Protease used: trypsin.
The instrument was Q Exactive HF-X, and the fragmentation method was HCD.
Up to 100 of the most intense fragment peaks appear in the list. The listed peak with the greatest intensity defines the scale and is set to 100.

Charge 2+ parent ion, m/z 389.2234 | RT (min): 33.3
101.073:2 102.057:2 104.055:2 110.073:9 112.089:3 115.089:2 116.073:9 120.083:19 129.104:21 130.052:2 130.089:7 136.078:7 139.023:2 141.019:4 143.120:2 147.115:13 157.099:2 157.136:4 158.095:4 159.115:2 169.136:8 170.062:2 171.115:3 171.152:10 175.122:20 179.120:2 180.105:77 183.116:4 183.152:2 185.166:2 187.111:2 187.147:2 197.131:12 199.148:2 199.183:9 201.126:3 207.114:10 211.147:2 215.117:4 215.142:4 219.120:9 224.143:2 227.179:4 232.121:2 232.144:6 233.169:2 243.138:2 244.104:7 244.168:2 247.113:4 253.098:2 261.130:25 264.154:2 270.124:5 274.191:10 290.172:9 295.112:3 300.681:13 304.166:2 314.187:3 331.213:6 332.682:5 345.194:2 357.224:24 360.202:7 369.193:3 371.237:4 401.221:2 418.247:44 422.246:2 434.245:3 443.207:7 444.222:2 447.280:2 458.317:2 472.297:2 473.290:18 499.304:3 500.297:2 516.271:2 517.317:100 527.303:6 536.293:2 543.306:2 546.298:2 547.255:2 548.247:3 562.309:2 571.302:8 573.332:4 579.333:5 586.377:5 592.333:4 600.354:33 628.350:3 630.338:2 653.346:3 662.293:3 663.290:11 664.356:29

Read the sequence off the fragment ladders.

The precursor has m/z 389.2234 and charge 2+, which gives a neutral mass of 776.432 Da.

y ladder from the C-terminus, baseline water + proton = 19.018:
y1 175.122: +156.104 = R
y2 232.144: +57.022 = G
y3 331.213: +99.069 = V
y4 418.247: +87.034 = S
y5 517.317: +99.070 = V
y6 664.356: +147.039 = M(+15.99)
Last y ion to whole peptide (MH+): 113.08 = L/I

b series read N-terminus first; origin at a proton (1.007):
b2 261.130: +260.123 = tentatively L/I + M(+15.99), or P + Y, order unknown
b3 360.202: +99.072 = V
b(n) 546.298: +186.096 = tentatively W, or S + V, order unknown
Step from the last b ion to MH+ less water: 213.13 = tentatively G + R, or N + V, order unknown

The peptide in the match is IM(ox)VSVGR, at 776.421 Da by calculation. Telling L from I takes more than these masses.

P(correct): 99%
Identified fragments:
  517.317 y5
  418.247 y4
  600.354 y6-CH4SO
  664.356 y6
  261.130 b2
  357.224 precursor-CH4SO++
  175.122 y1
  300.681 y6-CH4SO++
  197.131 b2-CH4SO
  360.202 b3
  331.213 y3
  232.144 y2
  332.682 y6++
  158.095 y1-NH3
  215.117 y2-NH3
  499.304 y5-H2O
  314.187 y3-NH3
  112.089 immonium R-NH3
  401.221 y4-NH3
  546.298 b5
  104.055 immonium M